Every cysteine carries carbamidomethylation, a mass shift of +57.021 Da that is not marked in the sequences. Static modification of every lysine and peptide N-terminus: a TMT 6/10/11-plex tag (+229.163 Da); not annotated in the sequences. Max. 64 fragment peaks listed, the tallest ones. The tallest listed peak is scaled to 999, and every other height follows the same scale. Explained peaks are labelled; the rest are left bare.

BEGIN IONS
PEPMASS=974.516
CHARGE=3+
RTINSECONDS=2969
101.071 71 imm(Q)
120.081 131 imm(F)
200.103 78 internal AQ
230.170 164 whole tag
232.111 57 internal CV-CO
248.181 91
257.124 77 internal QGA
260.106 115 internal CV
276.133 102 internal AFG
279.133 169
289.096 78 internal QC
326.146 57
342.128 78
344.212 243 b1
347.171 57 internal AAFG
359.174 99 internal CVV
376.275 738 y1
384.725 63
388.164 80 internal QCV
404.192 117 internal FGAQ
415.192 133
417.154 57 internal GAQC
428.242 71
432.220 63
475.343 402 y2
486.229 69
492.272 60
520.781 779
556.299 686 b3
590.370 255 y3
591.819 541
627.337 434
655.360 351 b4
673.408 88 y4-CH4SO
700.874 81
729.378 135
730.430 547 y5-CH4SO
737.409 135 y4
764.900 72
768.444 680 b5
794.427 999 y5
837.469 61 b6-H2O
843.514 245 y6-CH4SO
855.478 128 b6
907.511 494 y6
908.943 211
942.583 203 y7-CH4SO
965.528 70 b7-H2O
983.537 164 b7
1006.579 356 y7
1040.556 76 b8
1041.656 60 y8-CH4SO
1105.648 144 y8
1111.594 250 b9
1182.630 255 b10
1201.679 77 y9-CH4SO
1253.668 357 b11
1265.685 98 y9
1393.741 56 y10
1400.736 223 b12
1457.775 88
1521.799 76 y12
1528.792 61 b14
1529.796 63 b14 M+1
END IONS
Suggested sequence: NPDVISQGAAAFGAQCVVLGM(+15.99)DVK
Reliability: high
Close rivals: none in contention
Mods: oxidation on M21 | Chemical formula: C121[13C]8H211N31[15N]2O39S2 | Calculated monoisotopic mass: 2920.5192 Da | Intensity explained: 76% | Species: Oceanidesulfovibrio marinus

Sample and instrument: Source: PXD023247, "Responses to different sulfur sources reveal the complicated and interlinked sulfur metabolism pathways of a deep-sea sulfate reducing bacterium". Source species: Oceanidesulfovibrio marinus. Conditions of this sample: run type: fraction series; strain: CS1; material: cells. Proteolysis: trypsin. Instrument: Q Exactive Plus, HCD.